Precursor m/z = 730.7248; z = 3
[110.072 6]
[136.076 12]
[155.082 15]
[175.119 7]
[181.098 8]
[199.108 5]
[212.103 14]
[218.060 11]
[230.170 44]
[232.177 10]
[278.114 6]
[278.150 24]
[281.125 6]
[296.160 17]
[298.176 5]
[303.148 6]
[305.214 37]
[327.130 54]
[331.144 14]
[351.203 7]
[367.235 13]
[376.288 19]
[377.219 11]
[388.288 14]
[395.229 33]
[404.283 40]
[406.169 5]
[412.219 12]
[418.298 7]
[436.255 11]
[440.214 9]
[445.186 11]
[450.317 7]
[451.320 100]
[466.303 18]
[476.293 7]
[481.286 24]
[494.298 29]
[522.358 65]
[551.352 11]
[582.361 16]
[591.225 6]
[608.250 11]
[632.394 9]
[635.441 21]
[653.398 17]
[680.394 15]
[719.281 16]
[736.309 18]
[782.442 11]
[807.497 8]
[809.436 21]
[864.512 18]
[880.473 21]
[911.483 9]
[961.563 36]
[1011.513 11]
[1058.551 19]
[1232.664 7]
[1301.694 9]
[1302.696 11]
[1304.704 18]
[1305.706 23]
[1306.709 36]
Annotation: y1 +K[TMTpro] 451.320, y2 +A 522.358, y3 +L 635.441, y5 +GD 807.497, y6 +G 864.512, y7 +P 961.563, y7++ 481.286, b2 +C[Carbamidomethyl]G 218.060, b3 +I 331.144, b4 +N 445.186, b5 +Y 608.250, b6 +Q 736.309, b5-NH3 591.225, b6-NH3 719.281, a3 303.148, PGG internal 212.103, PPT-H2O internal 278.150, PPT internal 296.160, PTV internal 298.176, PGGD internal 327.130, PPTV internal 395.229, PGGDL internal 440.214, PPTVV internal 494.298, Imm-Y 136.076, tag ion 305.214
Sequence: C[Carbamidomethyl]GINYQPPTVVPGGDLAK[TMTpro] [99%]
Mods: carbamidomethylation on C1 and a TMTpro tag on K18 | Molecular formula: C91[13C]7H157N23[15N]2O29S | Calculated monoisotopic mass: 2189.1475 Da | Matched intensity: 52% | Bonds covered: 11 of 17 | Observed mass: 2189.153 Da | Residues whose order the peaks leave open: C1-G2, P7-V11, G14-D15

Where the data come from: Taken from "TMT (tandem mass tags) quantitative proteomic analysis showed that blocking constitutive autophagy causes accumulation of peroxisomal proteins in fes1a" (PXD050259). The biological source of the sample is Arabidopsis thaliana. Recorded for this sample: material: seedlings; medium: MS solid medium. The sample was digested using trypsin. Peptides were fragmented with HCD and the spectra were recorded on Q Exactive HF.